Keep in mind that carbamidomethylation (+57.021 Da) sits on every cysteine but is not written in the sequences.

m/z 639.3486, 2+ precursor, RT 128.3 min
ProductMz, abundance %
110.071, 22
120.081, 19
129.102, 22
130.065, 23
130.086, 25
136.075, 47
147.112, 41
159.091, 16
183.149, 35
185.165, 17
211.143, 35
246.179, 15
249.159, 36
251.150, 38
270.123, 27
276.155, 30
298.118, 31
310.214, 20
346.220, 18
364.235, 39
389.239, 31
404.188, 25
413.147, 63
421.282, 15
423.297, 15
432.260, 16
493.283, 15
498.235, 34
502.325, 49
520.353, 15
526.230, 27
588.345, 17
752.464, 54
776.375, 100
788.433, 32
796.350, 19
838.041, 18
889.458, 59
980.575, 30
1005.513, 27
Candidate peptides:
1. [Gln->pyro-Glu]-QWDLLHLLEK, high
Formula: C61H92N14O16
Explained intensity: 61%
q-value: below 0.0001
Protein: Peptidase T (pepT, P65805)
Protein's organism: Staphylococcus aureus
Observed mass: 1276.683 Da
Annotation: Imm-H = 110.07, y1-H2O = 129.10, y1-NH3 = 130.09, y1 = 147.11, Imm-W = 159.09, LH internal = 251.15, a2 = 270.12, y2 = 276.16, b2 = 298.12, LLH internal = 364.24, y3 = 389.24, b3 = 413.15, a4 = 498.24, y4 = 502.33, b4 = 526.23, y6 = 752.46, b6 = 776.38, b7 = 889.46, y8 = 980.58

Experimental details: The sample material stems from Staphylococcus aureus. 100 µg protein reduced (DTT), alkylated (iodoacetamide), trypsin digested, C18 cleaned; 500 ng on 50 cm PepMap C18 nanoLC, 155 min gradient; Orbitrap Fusion Lumos DDA, HCD, MS1 120k, MS2 30k. For digestion, trypsin was used. MS instrument: Orbitrap Fusion Lumos.